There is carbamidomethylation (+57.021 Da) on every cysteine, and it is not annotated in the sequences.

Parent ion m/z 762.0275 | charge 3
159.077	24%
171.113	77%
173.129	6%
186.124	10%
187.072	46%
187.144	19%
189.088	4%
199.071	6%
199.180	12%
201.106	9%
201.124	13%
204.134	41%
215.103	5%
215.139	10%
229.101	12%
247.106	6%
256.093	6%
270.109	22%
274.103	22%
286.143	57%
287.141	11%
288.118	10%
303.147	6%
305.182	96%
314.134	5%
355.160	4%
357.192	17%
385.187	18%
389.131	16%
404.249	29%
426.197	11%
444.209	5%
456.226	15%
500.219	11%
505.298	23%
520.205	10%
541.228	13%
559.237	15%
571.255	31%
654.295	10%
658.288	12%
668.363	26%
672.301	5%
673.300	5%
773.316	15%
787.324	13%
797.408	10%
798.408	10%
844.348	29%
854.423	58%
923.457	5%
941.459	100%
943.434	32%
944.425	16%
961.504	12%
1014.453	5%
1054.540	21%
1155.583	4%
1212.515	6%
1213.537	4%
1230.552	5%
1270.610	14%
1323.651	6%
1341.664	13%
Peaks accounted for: 159.08 [int. AS], 171.11 [b2], 173.13 [int. LS-CO], 186.12 [y2-H2O], 187.07 [int. DA], 187.14 [int. TL-CO], 201.11 [int. PM-CO], 201.12 [int. LS], 204.13 [y2], 215.10 [int. VD], 215.14 [int. TL], 229.10 [int. PM], 256.09 [int. DAS-H2O], 270.11 [int. ADT-H2O], 274.10 [int. DAS], 286.14 [b3], 288.12 [int. ADT], 305.18 [y3], 385.19 [int. PMGV], 389.13 [int. DASD], 404.25 [y4], 426.20 [b5-H2O], 444.21 [b5], 456.23 [int. PMGVA], 505.30 [y5], 541.23 [b6-H2O], 559.24 [b6], 571.26 [int. PMGVAD], 668.36 [y6], 787.32 [b8], 797.41 [y7], 798.41 [y7 isotope], 844.35 [b9], 854.42 [y8], 923.46 [y9-H2O], 941.46 [y9], 943.43 [b10], 1014.45 [b11], 1054.54 [y10], 1155.58 [y11], 1212.52 [b13-H2O], 1230.55 [b13], 1270.61 [y12], 1323.65 [y13-H2O], 1341.66 [y13]
Possible sequences: {"AVDASDPMGVADTLSGEYTVTGK": 0.99}
Molecular formula: C96H154N24O38S; Calculated monoisotopic mass: 2283.0577 Da; Precursor mass error: +1.3 ppm; Cleavages seen: 18 of 22; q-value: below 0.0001; Measured neutral mass: 2283.061 Da; Residues whose order the peaks leave open: A1-V2, A4-S5, P7-M8, G22-K23

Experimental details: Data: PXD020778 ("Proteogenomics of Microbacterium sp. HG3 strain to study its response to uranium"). The sample derives from Microbacterium sp. Recorded for this sample: strain: HG3. Proteins were proteolysed with trypsin. Instrument for these spectra: Q Exactive HF.